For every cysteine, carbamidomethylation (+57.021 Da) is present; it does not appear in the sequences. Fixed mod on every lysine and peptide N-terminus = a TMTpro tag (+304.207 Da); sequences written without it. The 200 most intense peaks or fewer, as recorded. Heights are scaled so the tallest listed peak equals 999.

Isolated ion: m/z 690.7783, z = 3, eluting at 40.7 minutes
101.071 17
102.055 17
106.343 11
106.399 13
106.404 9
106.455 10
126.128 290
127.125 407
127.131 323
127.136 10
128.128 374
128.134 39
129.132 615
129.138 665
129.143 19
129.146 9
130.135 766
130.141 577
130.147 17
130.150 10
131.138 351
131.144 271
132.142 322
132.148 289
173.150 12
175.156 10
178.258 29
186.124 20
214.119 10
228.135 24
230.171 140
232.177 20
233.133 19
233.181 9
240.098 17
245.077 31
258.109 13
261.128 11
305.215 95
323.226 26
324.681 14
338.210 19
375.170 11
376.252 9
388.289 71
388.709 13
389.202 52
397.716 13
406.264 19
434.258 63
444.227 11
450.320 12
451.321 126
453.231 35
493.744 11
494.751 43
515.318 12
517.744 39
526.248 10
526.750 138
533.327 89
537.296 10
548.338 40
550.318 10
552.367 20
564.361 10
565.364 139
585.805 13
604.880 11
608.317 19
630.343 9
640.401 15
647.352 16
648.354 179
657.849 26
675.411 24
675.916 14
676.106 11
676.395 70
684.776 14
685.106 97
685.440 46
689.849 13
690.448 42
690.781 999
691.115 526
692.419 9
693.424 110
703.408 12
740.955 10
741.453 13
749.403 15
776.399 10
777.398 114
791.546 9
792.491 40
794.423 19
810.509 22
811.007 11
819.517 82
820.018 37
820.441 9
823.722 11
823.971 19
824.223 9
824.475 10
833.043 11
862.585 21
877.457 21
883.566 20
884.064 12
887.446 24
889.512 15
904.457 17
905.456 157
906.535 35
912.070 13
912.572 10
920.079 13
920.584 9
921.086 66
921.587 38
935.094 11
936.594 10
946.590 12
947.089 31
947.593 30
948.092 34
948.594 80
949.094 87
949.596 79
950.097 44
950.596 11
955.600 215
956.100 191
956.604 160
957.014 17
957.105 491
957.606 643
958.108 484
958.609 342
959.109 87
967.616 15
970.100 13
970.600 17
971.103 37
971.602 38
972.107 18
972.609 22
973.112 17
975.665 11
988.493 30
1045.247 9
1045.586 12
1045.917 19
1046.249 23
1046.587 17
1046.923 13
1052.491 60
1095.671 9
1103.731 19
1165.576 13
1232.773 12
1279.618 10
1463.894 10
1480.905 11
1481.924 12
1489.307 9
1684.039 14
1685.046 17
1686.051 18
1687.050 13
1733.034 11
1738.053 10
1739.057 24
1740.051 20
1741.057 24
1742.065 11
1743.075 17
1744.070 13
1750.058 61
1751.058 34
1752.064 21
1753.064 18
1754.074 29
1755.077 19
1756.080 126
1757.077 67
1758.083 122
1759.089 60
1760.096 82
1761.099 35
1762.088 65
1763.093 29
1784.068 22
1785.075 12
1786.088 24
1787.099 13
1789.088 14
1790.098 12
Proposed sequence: TKEQLAALRK [fairly confident, 90%]
Elemental formula: C74[13C]21H167N19[15N]6O24 | Theoretical neutral mass: 2069.3142 Da | Precursor error: -0.6 ppm | Bonds covered: 7 of 9 | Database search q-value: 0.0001 | From protein: ATPase inhibitor, mitochondrial (Atp5if1, O35143) | Protein positions: 63-72 | Organism: Mus musculus | Neutral mass: 2069.313 Da | Order not shown by the fragments: A7-R9
Fragment annotation:
101.071 Imm-Q
102.055 Imm-E
126.128 tag reporter
127.125 tag reporter
127.131 tag reporter
127.136 tag reporter
128.128 tag reporter
128.134 tag reporter
129.132 tag reporter
129.138 tag reporter
129.143 tag reporter
130.135 tag reporter
130.141 tag reporter
130.147 tag reporter
131.138 tag reporter
131.144 tag reporter
132.142 tag reporter
132.148 tag reporter
305.215 intact tag
406.264 b1
451.321 y1
548.338 b4 2+
552.367 y7 2+
604.880 b5 2+
640.401 b6 2+
684.776 precursor-H2O 3+
685.106 precursor-NH3 3+
685.440 precursor-NH3 3+ isotope
690.781 precursor 3+
691.115 precursor 3+ isotope
791.546 y4
810.509 b9 2+
811.007 b9 2+ isotope
833.043 y9 2+
862.585 y5
967.616 b3
975.665 y6
1095.671 b4
1103.731 y7
1232.773 y8
Further peaks fit a co-eluting peptide: EVDEQM(ox)LNVQNK [z=3] - b2 533.327, y2 565.364, b3 648.354, y3 693.424, b4 777.398, y4 792.491, b5 905.456, y5 906.535, b6 1052.491, b7 1165.576, b8 1279.618

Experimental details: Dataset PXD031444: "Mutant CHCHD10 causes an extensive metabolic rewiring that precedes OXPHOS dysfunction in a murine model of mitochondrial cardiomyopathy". organism=Mus musculus. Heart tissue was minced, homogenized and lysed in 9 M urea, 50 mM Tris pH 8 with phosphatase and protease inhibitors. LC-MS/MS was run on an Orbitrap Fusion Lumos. Proteins were subjected to digestion with trypsin. Precursors were fragmented using HCD; instrument: Orbitrap Fusion Lumos.